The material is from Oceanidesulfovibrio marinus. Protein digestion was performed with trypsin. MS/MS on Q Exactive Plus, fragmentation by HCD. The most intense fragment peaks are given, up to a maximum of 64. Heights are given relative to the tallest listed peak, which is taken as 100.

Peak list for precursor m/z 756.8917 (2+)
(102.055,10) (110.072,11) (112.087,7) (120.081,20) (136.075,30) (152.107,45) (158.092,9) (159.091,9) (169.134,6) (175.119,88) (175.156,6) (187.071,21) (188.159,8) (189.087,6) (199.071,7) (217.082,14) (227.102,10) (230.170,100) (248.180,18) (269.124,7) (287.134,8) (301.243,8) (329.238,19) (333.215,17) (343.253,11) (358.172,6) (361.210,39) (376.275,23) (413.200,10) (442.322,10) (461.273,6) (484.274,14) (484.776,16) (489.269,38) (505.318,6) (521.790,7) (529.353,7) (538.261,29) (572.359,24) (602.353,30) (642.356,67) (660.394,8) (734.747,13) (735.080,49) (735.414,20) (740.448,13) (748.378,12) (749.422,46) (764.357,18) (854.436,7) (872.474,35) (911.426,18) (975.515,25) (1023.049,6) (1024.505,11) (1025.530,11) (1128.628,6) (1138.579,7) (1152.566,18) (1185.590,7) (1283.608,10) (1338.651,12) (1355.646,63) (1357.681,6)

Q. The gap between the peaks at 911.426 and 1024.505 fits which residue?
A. Spacing 113.079 -> leucine or isoleucine (L/I), residue mass 113.084.

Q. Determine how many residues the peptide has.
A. 10 residues long.

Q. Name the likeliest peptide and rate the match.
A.
#1 [TMT6plex]-MQIFPEYAER (99%)

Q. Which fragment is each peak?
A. y1+ 175.119 | y4+ 538.261 | y6+ 764.357 | y7+ 911.426 | y8+ 1024.505 | y9+ 1152.566 | b1+ 361.210 | b2+ 489.269 | b3+ 602.353 | b4+ 749.422 | b6+ 975.515 | b7+ 1138.579 | b9+ 1338.651 | y1-NH3+ 158.092 | y2-NH3+ 287.134 | y3-NH3+ 358.172 | a1+ 333.215 | a2+ 461.273 | parent-NH3++ 748.378 | imm. E 102.055 | imm. R-NH3 112.087 | imm. F 120.081 | imm. Y 136.075 | intact tag 230.170

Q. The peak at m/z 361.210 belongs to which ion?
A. The ion at m/z 361.210 is b1+, corresponding to the first residue (M), charge 1+.

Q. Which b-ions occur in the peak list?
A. b1, b2, b3, b4, b6, b7 and b9.